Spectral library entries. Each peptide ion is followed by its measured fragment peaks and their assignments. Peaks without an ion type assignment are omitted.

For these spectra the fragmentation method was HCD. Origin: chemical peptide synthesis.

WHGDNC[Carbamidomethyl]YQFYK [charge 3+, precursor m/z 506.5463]
mz: 110.071, rel: 15, ion: imm. H
mz: 120.081, rel: 26, ion: imm. F
mz: 129.102, rel: 18, ion: y1-H2O
mz: 130.086, rel: 18, ion: y1-NH3
mz: 133.043, rel: 18, ion: imm. C(cam)
mz: 136.076, rel: 100, ion: imm. Y
mz: 147.113, rel: 39, ion: y1
mz: 305.622, rel: 16, ion: b5++
mz: 310.177, rel: 37, ion: y2
mz: 324.147, rel: 17, ion: b2
mz: 377.125, rel: 17, ion: b6-NH3++
mz: 385.637, rel: 12, ion: b6++
mz: 454.701, rel: 13, ion: y6++
mz: 457.244, rel: 59, ion: y3
mz: 567.293, rel: 19, ion: y4-H2O
mz: 568.278, rel: 53, ion: y4-NH3
mz: 585.302, rel: 72, ion: y4
mz: 610.237, rel: 26, ion: b5
mz: 748.367, rel: 57, ion: y5
mz: 753.241, rel: 10, ion: b6-NH3
mz: 770.268, rel: 42, ion: b6
mz: 933.334, rel: 10, ion: b7
How sure: 0.98

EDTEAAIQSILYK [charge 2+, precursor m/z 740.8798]
mz: 147.113, rel: 15, ion: y1
mz: 217.082, rel: 5, ion: a2
mz: 227.066, rel: 8, ion: b2-H2O
mz: 231.097, rel: 13, ion: int(TE)
mz: 245.077, rel: 16, ion: b2
mz: 302.134, rel: 11, ion: int(TEA)
mz: 310.176, rel: 25, ion: y2
mz: 328.114, rel: 21, ion: b3-H2O
mz: 346.124, rel: 14, ion: b3
mz: 417.161, rel: 6, ion: int(DTEA)
mz: 423.260, rel: 28, ion: y3
mz: 457.156, rel: 27, ion: b4-H2O
mz: 475.167, rel: 13, ion: b4
mz: 528.193, rel: 35, ion: b5-H2O
mz: 536.344, rel: 10, ion: y4
mz: 546.204, rel: 15, ion: b5
mz: 599.230, rel: 36, ion: b6-H2O
mz: 609.839, rel: 8, ion: y11-H2O++
mz: 617.241, rel: 27, ion: b6
mz: 618.845, rel: 9, ion: y11++
mz: 623.376, rel: 32, ion: y5
mz: 712.314, rel: 13, ion: b7-H2O
mz: 730.324, rel: 12, ion: b7
mz: 731.874, rel: 14, ion: p-H2O++
mz: 734.408, rel: 8, ion: y6-NH3
mz: 751.434, rel: 73, ion: y6
mz: 858.384, rel: 4, ion: b8
mz: 864.518, rel: 86, ion: y7
mz: 927.405, rel: 4, ion: b9-H2O
mz: 935.555, rel: 100, ion: y8
mz: 1006.592, rel: 79, ion: y9
mz: 1135.636, rel: 23, ion: y10
mz: 1236.683, rel: 14, ion: y11
How sure: 0.99

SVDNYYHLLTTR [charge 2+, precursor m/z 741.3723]
mz: 110.071, rel: 7, ion: imm. H
mz: 136.076, rel: 9, ion: imm. Y
mz: 159.113, rel: 75, ion: a2
mz: 175.119, rel: 16, ion: y1
mz: 187.108, rel: 32, ion: b2
mz: 230.077, rel: 19, ion: int(DN)
mz: 276.166, rel: 9, ion: y2
mz: 302.134, rel: 18, ion: b3
mz: 370.724, rel: 19, ion: y6++
mz: 377.214, rel: 35, ion: y3
mz: 393.140, rel: 13, ion: int(DNY)
mz: 416.177, rel: 16, ion: b4
mz: 452.257, rel: 12, ion: y7++
mz: 490.298, rel: 47, ion: y4
mz: 533.787, rel: 12, ion: y8++
mz: 551.246, rel: 11, ion: a5
mz: 562.215, rel: 9, ion: b5-NH3
mz: 579.240, rel: 22, ion: b5
mz: 582.296, rel: 6, ion: y9-NH3++
mz: 590.808, rel: 26, ion: y9++
mz: 603.382, rel: 64, ion: y5
mz: 639.810, rel: 9, ion: y10-NH3++
mz: 648.322, rel: 47, ion: y10++
mz: 697.858, rel: 8, ion: y11++
mz: 732.368, rel: 9, ion: p-H2O++
mz: 732.860, rel: 34, ion: p-NH3++
mz: 851.371, rel: 7, ion: a7
mz: 879.360, rel: 12, ion: b7
mz: 903.504, rel: 100, ion: y7
mz: 992.443, rel: 10, ion: b8
mz: 1066.566, rel: 30, ion: y8
mz: 1180.609, rel: 18, ion: y9
mz: 1278.611, rel: 6, ion: y10-NH3
mz: 1295.638, rel: 43, ion: y10
How sure: 0.99